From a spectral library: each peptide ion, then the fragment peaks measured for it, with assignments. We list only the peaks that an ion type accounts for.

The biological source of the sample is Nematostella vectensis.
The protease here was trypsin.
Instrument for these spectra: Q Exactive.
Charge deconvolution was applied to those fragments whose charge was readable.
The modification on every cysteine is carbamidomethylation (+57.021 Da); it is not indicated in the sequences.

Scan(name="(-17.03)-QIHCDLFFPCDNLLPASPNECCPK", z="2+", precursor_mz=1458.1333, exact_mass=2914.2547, m_z=[244.166, 334.187, 362.182, 404.196, 494.218, 522.213, 564.226, 637.239, 693.264, 713.325, 722.328, 750.323, 807.314, 869.396, 879.386, 897.392, 904.364, 991.396, 1016.464, 1044.459, 1062.434, 1141.481, 1159.486, 1272.570, 1385.659, 1416.561, 1417.575, 1499.698, 1530.612, 1615.709, 1643.706, 1739.760, 1756.779, 1854.786, 1871.808, 1924.877, 1994.890, 2001.856, 2165.941], height=[3, 2, 9, 3, 2, 6, 5, 32, 2, 2, 11, 42, 1, 16, 2, 54, 26, 15, 12, 40, 3, 2, 100, 13, 3, 2, 4, 10, 5, 5, 4, 3, 30, 6, 46, 3, 2, 2, 5], label=["y2+", "a3+", "b3+", "y3+", "a4+", "b4+", "y4+", "b5+", "y5+", "internal-PCDNLL", "a6+", "b6+", "y6+", "a7+", "b7-H2O+", "b7+", "y7+", "y8+", "a8+", "b8+", "y9+", "y10-H2O+", "y10+", "y11+", "y12+", "b11+", "b11+ iso1", "y13+", "b12+", "a13+", "b13+", "b14-NH3+", "b14+", "y16-NH3+", "y16+", "b16+", "b17-NH3+", "y17-NH3+", "y18+"])
Reliability: very strong, 99%

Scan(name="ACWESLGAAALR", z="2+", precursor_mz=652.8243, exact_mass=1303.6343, m_z=[102.055, 159.092, 175.119, 201.123, 204.080, 232.075, 258.145, 316.129, 319.123, 347.117, 359.242, 385.151, 403.161, 418.153, 430.276, 476.158, 501.316, 558.337, 671.419, 758.452, 869.483, 887.494, 1056.555, 1073.572], height=[7, 48, 26, 33, 23, 80, 6, 16, 9, 6, 9, 8, 7, 12, 13, 6, 12, 92, 30, 93, 9, 74, 11, 100], label=["imm(E)", "imm(W)", "y1+", "internal-SL", "a2+", "b2+", "internal-SLG", "internal-WE", "internal-CW-CO", "internal-CW", "y3+", "internal-WES-H2O", "internal-WES", "b3+", "y4+", "internal-CWE", "y5+", "y6+", "y7+", "y8+", "y9-H2O+", "y9+", "y10-NH3+", "y10+"])
Reliability: very strong, 99%

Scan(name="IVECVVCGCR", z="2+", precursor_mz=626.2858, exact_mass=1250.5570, m_z=[102.055, 175.119, 185.165, 201.123, 213.160, 229.118, 272.069, 290.081, 342.202, 371.137, 389.149, 392.171, 455.687, 502.233, 552.201, 651.269, 750.337, 910.366, 1039.409, 1138.473], height=[3, 18, 100, 5, 59, 6, 10, 14, 8, 16, 14, 24, 6, 7, 47, 67, 37, 53, 98, 8], label=["imm(E)", "y1+", "a2+", "internal-VE-CO", "b2+", "internal-VE", "internal-EC-H2O", "internal-EC", "b3+", "internal-VEC-H2O", "internal-VEC", "y3+", "y7++", "b4+", "y4+", "y5+", "y6+", "y7+", "y8+", "y9+"])
Reliability: very strong, 99%